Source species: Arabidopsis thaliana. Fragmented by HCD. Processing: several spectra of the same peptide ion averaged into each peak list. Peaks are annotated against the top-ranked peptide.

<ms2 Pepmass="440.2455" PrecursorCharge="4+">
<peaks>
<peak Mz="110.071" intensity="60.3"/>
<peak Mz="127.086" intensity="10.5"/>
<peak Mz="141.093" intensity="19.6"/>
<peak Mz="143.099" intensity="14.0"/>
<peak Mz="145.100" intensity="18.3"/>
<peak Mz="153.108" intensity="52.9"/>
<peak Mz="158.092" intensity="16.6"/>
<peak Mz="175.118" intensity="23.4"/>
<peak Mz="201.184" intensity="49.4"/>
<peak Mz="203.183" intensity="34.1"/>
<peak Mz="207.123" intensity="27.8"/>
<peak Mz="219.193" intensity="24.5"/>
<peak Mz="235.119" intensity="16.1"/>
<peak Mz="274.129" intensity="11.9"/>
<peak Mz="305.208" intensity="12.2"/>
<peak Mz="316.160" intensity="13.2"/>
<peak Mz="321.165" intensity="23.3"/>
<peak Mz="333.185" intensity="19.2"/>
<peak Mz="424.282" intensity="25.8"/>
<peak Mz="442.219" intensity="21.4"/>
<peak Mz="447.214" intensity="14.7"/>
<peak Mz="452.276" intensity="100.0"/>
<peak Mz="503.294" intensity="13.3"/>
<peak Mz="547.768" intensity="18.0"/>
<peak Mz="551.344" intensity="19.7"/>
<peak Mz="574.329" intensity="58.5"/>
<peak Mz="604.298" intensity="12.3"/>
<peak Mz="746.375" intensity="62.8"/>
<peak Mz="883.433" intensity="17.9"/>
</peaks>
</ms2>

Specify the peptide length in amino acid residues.
Its length is 15 residues.

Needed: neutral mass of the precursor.
The calculation (m/z − 1.00728) × 4 returns 1756.953 Da.

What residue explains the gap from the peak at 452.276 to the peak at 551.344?
Difference 99.068, in line with valine (V) (residue mass 99.068).

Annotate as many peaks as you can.
175.118 (y1), 333.185 (y3), 503.294 (y5), 574.329 (y6), 746.375 (y8), 883.433 (y9), 442.219 (y9^2), 547.768 (y12^2), 452.276 (b1), 551.344 (b2), 158.092 (y1-NH3), 316.160 (y3-NH3), 424.282 (a1), 207.123 (int(PH-CO)), 235.119 (int(PH)), 110.071 (imm(H)), 305.208 (intact tag)

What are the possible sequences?
- (itraq8)-FVIGGPHGDAGLTGR: almost certain

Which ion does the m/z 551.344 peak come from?
The signal at m/z 551.344 is annotated b2: the first 2 residues (FV), charge 1+.

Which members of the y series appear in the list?
y1, y3, y5, y6, y8, y9 and y12.

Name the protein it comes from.
S-adenosylmethionine synthase 3 (METK3, Q9SJL8), residues 238 to 252 (other genes whose proteins hold it: 3).